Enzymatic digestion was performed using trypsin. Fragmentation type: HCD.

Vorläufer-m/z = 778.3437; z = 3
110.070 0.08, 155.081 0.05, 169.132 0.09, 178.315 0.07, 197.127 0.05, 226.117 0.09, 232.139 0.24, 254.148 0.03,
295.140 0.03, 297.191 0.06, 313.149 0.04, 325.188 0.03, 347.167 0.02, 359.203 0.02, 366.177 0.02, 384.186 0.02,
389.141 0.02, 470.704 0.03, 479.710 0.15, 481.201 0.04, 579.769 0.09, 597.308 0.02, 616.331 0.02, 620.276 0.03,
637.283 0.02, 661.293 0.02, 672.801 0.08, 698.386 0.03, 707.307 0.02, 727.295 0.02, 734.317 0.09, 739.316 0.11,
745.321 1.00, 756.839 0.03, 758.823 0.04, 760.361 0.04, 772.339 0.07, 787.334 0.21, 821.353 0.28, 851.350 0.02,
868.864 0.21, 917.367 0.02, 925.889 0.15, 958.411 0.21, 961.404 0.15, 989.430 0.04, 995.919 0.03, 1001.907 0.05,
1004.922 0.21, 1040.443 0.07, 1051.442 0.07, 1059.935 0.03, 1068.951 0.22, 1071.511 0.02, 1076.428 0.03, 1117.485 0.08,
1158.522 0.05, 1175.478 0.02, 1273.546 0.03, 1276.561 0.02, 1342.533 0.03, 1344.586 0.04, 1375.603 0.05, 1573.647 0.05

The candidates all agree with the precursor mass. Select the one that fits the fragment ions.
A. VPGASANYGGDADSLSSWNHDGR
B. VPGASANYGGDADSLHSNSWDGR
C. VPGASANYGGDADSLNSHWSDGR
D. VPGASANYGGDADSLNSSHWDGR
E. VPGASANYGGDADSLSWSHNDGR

B. Tally of matched b and y ions: 30 for A, 34 for B, 31 for C, 30 for D and 30 for E.

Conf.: 99%
Peak assignments:
232.139: y(2)
347.167: y(3)
620.276: y(5)
734.317: y(6)
821.353: y(7)
958.411: y(8)
479.710: y(8)++
1071.511: y(9)
1158.522: y(10)
579.769: y(10)++
1273.546: y(11)
637.283: y(11)++
1344.586: y(12)
672.801: y(12)++
758.823: y(14)++
1573.647: y(15)
787.334: y(15)++
868.864: y(16)++
925.889: y(17)++
961.404: y(18)++
1004.922: y(19)++
1040.443: y(20)++
1068.951: y(21)++
1117.485: y(22)++
745.321: y(22)+++
197.127: b(2)
254.148: b(3)
325.188: b(4)
597.308: b(7)
760.361: b(8)
989.430: b(11)
1175.478: b(13)
1375.603: b(15)
756.839: b(16)++
1051.442: b(21)++
470.704: y(8)-H2O++
917.367: y(17)-NH3++
995.919: y(19)-H2O++
1059.935: y(21)-H2O++
169.132: a(2)
297.191: a(4)
772.339: precursor-H2O+++
155.081: int. PG
226.117: int. PGA
313.149: int. PGAS
384.186: int. PGASA
110.070: immonium H